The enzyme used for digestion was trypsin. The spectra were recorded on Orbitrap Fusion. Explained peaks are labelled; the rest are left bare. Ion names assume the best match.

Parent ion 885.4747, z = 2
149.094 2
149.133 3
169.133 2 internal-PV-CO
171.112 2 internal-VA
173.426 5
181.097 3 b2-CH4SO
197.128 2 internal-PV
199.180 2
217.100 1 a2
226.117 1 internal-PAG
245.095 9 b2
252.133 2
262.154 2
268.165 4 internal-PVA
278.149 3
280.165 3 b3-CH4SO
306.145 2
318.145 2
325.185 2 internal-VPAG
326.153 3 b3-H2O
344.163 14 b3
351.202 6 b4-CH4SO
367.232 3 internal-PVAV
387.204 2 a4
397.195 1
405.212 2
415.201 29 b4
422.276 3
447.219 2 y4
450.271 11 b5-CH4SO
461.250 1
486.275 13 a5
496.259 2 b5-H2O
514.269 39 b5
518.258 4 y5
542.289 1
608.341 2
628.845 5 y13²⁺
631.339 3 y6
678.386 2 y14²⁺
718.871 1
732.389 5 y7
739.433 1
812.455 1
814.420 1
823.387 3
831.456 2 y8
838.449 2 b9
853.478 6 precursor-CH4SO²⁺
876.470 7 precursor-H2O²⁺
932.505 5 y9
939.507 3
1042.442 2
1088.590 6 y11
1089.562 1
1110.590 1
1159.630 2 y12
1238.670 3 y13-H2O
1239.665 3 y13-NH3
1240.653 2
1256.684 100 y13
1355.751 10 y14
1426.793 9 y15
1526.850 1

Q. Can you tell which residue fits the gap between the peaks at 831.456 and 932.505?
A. The gap is 101.049, which matches threonine (T), residue mass 101.048.

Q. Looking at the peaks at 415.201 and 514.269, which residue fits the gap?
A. gap=99.068; residue=valine (V); residue mass=99.068

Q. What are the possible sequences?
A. M[Oxidation]PVAVPAGVTVTIAEGNK (confidence 99%)

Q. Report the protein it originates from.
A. Large ribosomal subunit protein uL6 (rplF, A0A3E2V8L0, Enterocloster citroniae), residues 7 to 24; number of other genes with the same peptide: 1.